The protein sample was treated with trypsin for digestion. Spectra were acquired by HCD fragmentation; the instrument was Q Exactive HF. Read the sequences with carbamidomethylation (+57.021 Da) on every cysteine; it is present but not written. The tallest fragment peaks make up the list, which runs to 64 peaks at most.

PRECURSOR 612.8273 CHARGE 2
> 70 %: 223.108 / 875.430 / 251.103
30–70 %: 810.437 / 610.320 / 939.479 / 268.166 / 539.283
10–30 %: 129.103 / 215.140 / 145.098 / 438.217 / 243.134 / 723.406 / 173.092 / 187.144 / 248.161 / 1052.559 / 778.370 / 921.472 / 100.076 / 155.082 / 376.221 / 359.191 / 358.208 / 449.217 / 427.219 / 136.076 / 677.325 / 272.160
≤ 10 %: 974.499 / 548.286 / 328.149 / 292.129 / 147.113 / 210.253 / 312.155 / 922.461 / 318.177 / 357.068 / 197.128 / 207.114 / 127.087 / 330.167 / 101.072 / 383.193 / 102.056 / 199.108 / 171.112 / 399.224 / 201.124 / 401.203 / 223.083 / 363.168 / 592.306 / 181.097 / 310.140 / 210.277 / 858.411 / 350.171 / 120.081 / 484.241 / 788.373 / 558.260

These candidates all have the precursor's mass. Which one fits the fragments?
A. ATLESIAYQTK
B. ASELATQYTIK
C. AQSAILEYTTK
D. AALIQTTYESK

Option A. How many b and y ions does each candidate match? 10 for A, 2 for B, 2 for C and 1 for D.

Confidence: 99%
Fragment assignments: 101.072 -> immonium Q, 102.056 -> immonium E, 129.103 -> y1-H2O, 136.076 -> immonium Y, 145.098 -> a2, 147.113 -> y1, 155.082 -> b2-H2O, 173.092 -> b2, 187.144 -> int(TL-CO), 197.128 -> int(TL-H2O), 201.124 -> int(SI), 215.140 -> int(TL), 243.134 -> int(LE), 248.161 -> y2, 268.166 -> b3-H2O, 272.160 -> int(SIA), 292.129 -> int(YQ), 312.155 -> int(LES-H2O), 330.167 -> int(LES), 358.208 -> y3-H2O, 359.191 -> y3-NH3, 363.168 -> int(AYQ), 376.221 -> y3, 401.203 -> int(ESIA), 484.241 -> b5-H2O, 539.283 -> y4, 592.306 -> y5-H2O, 610.320 -> y5, 723.406 -> y6, 810.437 -> y7, 921.472 -> y8-H2O, 922.461 -> y8-NH3, 939.479 -> y8, 1052.559 -> y9
Probably mixed in: SYVPTEVMGNK/2 at m/z 612.80, with 251.103 -> b2, 318.177 -> y3, 350.171 -> b3, 449.217 -> y4, 548.286 -> y5, 677.325 -> y6, 875.430 -> y8, 974.499 -> y9